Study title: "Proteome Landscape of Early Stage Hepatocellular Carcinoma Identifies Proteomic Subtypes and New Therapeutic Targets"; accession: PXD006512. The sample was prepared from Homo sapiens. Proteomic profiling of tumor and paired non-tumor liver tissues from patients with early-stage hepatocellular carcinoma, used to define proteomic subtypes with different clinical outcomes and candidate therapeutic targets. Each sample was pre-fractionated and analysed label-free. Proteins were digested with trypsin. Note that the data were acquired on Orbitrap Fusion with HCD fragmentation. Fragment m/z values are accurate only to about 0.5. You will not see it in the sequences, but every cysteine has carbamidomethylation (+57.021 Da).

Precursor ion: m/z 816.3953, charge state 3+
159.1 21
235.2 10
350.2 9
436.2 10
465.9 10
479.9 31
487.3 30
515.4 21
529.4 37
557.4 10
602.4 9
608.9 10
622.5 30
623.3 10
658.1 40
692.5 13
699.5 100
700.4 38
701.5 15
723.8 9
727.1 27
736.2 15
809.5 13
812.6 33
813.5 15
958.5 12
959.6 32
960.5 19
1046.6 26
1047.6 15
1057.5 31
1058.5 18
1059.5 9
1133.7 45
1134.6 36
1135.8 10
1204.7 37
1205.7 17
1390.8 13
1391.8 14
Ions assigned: 487.3: y4, 602.4: y5 +D, 699.5: y6 +P, 350.2: y6^2+, 812.6: y7 +L, 959.6: y8 +F, 1046.6: y9 +S, 1133.7: y10 +S, 1204.7: y11 +A, 1390.8: y12 +W, 436.2: b4, 958.5: b8, 479.9: b8^2+, 1057.5: b9 +V, 529.4: b9^2+, 622.5: b10^2+ +W, 658.1: b11^2+ +A, 692.5: b12-H2O^2+ or b18^3+, 809.5: y14^2+ or b14-H2O^2+, 159.1: immonium W, 700.4: y6 13C, 813.5: y7 13C, 960.5: y8 13C, 1047.6: y9 13C, 1058.5: b9 13C, 1134.6: y10 13C, 1205.7: y11 13C
Likeliest peptide: SNPHPHCQVWASSFLPDIAQR
Confidence: firm, 99%
Molecular formula: C108H159N33O31S; Calculated mass: 2446.1600 Da; Mass error: +1.6 ppm; Matched intensity: 81%; Bonds covered: 11 of 20; From protein: Galactose-1-phosphate uridylyltransferase (GALT, P07902); Order taken from the database: S1-H4, P5-Q8, I18-R21